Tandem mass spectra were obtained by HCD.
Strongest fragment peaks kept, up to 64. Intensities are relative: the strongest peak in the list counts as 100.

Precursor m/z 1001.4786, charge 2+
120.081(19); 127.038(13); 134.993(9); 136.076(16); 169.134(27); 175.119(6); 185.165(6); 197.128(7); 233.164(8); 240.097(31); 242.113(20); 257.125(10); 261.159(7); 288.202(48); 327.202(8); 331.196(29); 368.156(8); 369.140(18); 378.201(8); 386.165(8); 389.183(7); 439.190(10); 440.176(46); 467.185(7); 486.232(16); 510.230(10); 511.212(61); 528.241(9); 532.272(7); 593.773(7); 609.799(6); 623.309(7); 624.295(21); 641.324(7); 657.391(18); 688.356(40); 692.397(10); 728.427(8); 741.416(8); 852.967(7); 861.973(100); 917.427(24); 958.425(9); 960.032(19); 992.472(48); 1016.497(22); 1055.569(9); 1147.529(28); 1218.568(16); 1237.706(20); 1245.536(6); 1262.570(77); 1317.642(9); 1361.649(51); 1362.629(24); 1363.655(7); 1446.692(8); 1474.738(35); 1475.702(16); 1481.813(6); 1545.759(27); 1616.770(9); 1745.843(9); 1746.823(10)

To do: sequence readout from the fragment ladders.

The 2+ precursor at m/z 1001.4786 corresponds to a neutral mass of 2000.943 Da.

y ladder, starting at 19.018 for water plus a proton, read from the C-terminus:
y1 175.119: +156.101 = R
y2 288.202: +113.083 = L/I
y4 532.272: +244.070 = a gap, perhaps D + E, or M(+15.99) + P
y? 688.356: +156.084 = a gap, perhaps R, or G + V
y? 917.427: +229.071 = a gap, perhaps D + N
y? 1016.497: +99.070 = V
y? 1147.529: +131.032 = M
y? 1262.570: +115.041 = D
y? 1361.649: +99.079 = V
y? 1474.738: +113.089 = L/I
y? 1545.759: +71.021 = A
y? 1745.843: +200.084 = a gap, perhaps A + E
Interval from the last y ion to the full peptide (MH+): 256.11 = perhaps Q + Q

From a start of one proton (1.007), the b ions read from the N-terminal end:
b2 257.125: +256.118 = perhaps Q + Q
b3 386.165: +129.040 = E
b5 528.241: +142.076 = perhaps A + A
b6 641.324: +113.083 = L/I

Across the two ladders, b 386.165 to the complement of y 1545.759: 71.03 = A

What the steps support is [gap 256.118]EAALVDMV[gap 229.071][gap 156.084][gap 244.070]LR; they leave the rest open. Mass does not tell L from I, so L stands for either.

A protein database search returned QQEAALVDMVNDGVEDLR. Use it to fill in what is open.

QQ accounts for the 256.118 gap (calc. 256.117).
ND accounts for the 229.071 gap (calc. 229.070).
GV accounts for the 156.084 gap (calc. 156.090).
ED accounts for the 244.070 gap (calc. 244.070).
Whole peptide: calculated 2000.947 Da, measured 2000.943.

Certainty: very strong
Ions assigned:
ion	m/z
y1	175.119
y2	288.202
y4	532.272
y6	688.356
y8	917.427
y9	1016.497
y10	1147.529
y11	1262.570
y12	1361.649
y13	1474.738
y14	1545.759
y15	1616.770
y16	1745.843
b2	257.125
b3	386.165
b5	528.241
b6	641.324
y11-NH3	1245.536
b2-NH3	240.097
b3-H2O	368.156
b3-NH3	369.140
b4-H2O	439.190
b4-NH3	440.176
b5-H2O	510.230
b5-NH3	511.212
b6-H2O	623.309
b6-NH3	624.295
precursor-H2O 2+	992.472